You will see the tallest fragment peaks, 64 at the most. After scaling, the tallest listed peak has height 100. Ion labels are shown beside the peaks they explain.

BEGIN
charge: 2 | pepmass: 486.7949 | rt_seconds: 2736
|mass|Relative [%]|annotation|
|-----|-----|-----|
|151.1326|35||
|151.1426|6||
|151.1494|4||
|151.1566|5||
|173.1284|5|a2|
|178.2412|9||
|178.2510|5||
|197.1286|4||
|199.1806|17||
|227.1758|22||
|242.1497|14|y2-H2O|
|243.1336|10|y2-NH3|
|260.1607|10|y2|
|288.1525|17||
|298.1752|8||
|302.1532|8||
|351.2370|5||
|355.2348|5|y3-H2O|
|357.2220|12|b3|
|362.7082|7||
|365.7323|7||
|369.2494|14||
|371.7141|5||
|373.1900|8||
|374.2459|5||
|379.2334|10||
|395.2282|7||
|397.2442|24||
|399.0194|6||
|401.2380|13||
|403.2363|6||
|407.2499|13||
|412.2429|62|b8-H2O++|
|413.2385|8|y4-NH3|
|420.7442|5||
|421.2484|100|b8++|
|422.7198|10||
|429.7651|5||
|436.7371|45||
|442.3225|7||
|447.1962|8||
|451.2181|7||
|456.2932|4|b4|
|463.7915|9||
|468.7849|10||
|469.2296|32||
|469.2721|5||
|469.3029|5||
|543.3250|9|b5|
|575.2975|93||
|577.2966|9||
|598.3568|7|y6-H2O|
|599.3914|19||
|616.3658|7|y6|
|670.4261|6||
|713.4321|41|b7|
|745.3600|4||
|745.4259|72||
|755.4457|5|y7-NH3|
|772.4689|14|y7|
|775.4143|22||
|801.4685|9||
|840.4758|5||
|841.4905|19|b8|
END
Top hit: TVRVSGLQL (0.99)
PTMs: none
Theoretical neutral mass: 971.5764 Da
Share of listed intensity explained: 33%
Bonds covered: 6 of 8
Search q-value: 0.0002
From protein: Autophagy-related protein 2 homolog A (ATG2A, Q2TAZ0)
Residues: 95-103
Taxon: Homo sapiens
Measured neutral mass: 971.575 Da

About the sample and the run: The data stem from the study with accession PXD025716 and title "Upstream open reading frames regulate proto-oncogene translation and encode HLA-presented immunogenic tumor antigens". Taxon: Homo sapiens. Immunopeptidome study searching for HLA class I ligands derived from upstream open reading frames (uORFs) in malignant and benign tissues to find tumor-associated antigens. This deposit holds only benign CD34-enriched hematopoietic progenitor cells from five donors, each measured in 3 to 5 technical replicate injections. Experimental condition: material: CD34-enriched hematopoietic progenitor cells from mobilized blood; clinical group: benign (no hematological malignancy); extract: HLA class I peptides (W6/32 immunoaffinity); method: nano-LC-MS/MS, Orbitrap Fusion Lumos, CID, positive. No protease step here; the peptides were measured undigested. The peptide ions were fragmented by CID.